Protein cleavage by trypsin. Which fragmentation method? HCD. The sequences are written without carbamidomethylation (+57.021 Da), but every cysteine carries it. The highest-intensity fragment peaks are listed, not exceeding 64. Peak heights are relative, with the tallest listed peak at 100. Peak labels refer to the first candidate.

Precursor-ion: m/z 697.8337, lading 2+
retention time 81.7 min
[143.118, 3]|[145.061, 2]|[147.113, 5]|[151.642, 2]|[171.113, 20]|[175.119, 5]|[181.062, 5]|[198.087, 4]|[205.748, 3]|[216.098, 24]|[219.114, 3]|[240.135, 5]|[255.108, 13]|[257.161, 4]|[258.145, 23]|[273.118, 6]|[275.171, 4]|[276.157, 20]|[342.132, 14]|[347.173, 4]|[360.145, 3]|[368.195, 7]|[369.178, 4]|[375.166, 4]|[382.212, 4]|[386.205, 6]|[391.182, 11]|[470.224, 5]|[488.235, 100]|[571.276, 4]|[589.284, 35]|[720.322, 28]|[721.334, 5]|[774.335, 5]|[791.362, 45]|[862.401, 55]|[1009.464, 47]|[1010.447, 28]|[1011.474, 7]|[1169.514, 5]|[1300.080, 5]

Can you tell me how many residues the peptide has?
A total of 13 residues.

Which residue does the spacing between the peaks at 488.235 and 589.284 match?
The interval measures 101.049 and matches threonine (T), residue mass 101.048.

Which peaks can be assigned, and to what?
143.118 is a2; 145.061 is internal GS; 147.113 is y1; 171.113 is b2; 198.087 is internal SQ-18; 216.098 is internal SQ; 219.114 is internal FA; 240.135 is b3-18; 255.108 is internal GSQ-18; 258.145 is b3; 273.118 is internal GSQ; 276.157 is y2; 342.132 is internal PDE; 347.173 is internal QFA; 368.195 is b4-18; 369.178 is b4-17; 386.205 is b4; 391.182 is y3; 470.224 is y4-18; 488.235 is y4; 571.276 is y5-18; 589.284 is y5; 720.322 is y6; 774.335 is y7-17; 791.362 is y7; 862.401 is y8; 1009.464 is y9

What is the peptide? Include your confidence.
LGSQFAAMTPDEK [99%]

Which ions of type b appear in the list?
b2, b3 and b4.

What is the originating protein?
DNA 3'-5' helicase (B9G79_03685, A0A1Z3N5H0, Bdellovibrio bacteriovorus), residues 429 to 441.